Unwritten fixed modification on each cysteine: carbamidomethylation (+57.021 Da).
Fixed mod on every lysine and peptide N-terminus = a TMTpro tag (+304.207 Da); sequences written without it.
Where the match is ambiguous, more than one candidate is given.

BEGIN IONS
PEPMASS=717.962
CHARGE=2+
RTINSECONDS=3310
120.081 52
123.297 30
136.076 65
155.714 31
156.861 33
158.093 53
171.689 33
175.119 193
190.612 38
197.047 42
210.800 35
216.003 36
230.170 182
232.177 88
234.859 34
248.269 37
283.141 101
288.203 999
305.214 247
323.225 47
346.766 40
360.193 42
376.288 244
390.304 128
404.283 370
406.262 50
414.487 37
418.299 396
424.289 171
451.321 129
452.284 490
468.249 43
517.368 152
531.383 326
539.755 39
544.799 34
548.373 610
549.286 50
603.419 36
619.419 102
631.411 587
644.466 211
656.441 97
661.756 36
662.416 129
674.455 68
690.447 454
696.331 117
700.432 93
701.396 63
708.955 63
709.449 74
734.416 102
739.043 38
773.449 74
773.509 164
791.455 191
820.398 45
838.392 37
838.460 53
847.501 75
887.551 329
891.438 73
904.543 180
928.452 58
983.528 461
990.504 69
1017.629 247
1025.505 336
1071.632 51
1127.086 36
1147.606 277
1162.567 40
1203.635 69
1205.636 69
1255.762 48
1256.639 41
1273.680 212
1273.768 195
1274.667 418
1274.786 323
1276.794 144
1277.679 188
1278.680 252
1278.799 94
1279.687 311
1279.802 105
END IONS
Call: LLLENPK - 70%; ILIENPK - 25%
I/L variants: identical fragment masses.
Neutral mass: 1433.909 Da
Interpreted peaks (top candidate): 451.32 -> y1, 548.37 -> y2, 662.42 -> y3, 791.46 -> y4, 904.54 -> y5, 1017.63 -> y6, 418.30 -> b1, 531.38 -> b2, 644.47 -> b3, 773.51 -> b4, 887.55 -> b5, 773.45 -> y4-H2O, 390.30 -> a1, 708.96 -> precursor-H2O++, 709.45 -> precursor-NH3++, 305.21 -> intact tag
Likely interfering peptide: FPGQLNADLR/2 at m/z 717.90, with 175.12 -> y1, 288.20 -> y2, 701.40 -> y6, 734.42 -> b4, 847.50 -> b5, 983.53 -> y9, 1147.61 -> b8

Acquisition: Organism(s): Mus musculus. Recorded for this sample: extract: streptavidin-enriched biotinylated proteins; fraction: fraction 7. Protein digestion was performed with trypsin. Fragmented by HCD.